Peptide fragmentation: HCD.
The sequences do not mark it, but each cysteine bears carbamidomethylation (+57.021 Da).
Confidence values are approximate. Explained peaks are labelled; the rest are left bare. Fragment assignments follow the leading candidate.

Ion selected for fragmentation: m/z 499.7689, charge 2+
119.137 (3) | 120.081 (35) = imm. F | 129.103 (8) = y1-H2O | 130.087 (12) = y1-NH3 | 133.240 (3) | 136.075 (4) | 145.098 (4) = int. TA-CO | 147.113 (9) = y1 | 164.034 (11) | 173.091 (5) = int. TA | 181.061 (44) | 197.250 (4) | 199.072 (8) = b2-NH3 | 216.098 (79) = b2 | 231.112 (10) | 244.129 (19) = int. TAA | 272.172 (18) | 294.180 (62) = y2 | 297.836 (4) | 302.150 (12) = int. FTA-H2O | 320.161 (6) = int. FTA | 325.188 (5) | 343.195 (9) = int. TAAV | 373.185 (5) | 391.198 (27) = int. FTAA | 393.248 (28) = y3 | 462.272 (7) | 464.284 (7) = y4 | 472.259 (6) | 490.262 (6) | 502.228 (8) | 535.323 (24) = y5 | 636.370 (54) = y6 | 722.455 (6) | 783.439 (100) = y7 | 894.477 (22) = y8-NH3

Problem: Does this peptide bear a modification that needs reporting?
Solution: Nope.

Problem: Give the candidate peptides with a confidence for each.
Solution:
1. SQFTAAVFK - 99%

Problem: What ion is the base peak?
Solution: The peak at m/z 783.439 is y7: the last 7 residues (FTAAVFK), charge 1+.

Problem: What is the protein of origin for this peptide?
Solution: Alpha-1,3/1,6-mannosyltransferase ALG2 (ALG2, Q9H553), residues 177 to 185.

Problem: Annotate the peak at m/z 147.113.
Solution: Peak m/z 147.113 -> y1: the last residue (K), charge 1+.

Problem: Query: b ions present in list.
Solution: b2.